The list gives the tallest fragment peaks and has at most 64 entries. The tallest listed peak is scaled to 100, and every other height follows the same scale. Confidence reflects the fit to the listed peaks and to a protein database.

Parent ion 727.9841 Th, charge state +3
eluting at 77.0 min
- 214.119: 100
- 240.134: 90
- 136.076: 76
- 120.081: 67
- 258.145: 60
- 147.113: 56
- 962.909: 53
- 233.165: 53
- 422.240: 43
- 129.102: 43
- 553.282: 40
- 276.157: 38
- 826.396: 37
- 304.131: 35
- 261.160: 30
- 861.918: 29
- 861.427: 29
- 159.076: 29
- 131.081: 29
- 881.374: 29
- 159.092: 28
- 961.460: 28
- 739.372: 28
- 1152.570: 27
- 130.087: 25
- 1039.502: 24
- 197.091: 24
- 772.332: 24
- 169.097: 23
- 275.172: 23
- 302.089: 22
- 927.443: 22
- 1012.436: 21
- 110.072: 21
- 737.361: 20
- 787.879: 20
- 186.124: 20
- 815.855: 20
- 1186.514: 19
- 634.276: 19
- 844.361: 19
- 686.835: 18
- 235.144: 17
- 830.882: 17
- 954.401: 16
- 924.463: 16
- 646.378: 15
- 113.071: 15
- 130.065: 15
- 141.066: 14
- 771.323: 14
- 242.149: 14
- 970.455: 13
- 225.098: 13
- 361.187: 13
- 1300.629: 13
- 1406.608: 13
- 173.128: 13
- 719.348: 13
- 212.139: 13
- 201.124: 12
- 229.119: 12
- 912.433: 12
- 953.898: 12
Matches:
#1 GTVYMSHGYGSDTSWMFQK (high)
Modified residues: none
Elemental formula: C97H136N24O30S2
Matched intensity: 55%
Backbone bonds with an ion: 14 of 18
Residues whose order the peaks leave open: G1-T2, G8-Y9, G10-D12
Assignments: 147.11 is y1, 275.17 is y2, 422.24 is y3, 553.28 is y4, 739.37 is y5, 826.40 is y6, 927.44 is y7, 1186.51 is y10, 1406.61 is y12, 772.33 is y13²⁺, 815.86 is y14²⁺, 881.37 is y15²⁺, 962.91 is y16²⁺, 1012.44 is y17²⁺, 159.08 is b2, 258.15 is b3, 954.40 is b17²⁺, 129.10 is y1-H2O, 130.09 is y1-NH3, 953.90 is y16-H2O²⁺, 141.07 is b2-H2O, 240.13 is b3-H2O, 131.08 is a2, 173.13 is internal-TV-CO, 201.12 is internal-TV, 225.10 is internal-SH, 110.07 is imm. H, 120.08 is imm. F, 136.08 is imm. Y, 159.09 is imm. W

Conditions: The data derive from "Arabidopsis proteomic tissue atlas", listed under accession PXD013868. The sample under study is from Arabidopsis thaliana. Experimental condition: strain: Columbia-0; genotype: wild type. The digestion used trypsin. Spectra from Q Exactive HF, fragmentation method HCD.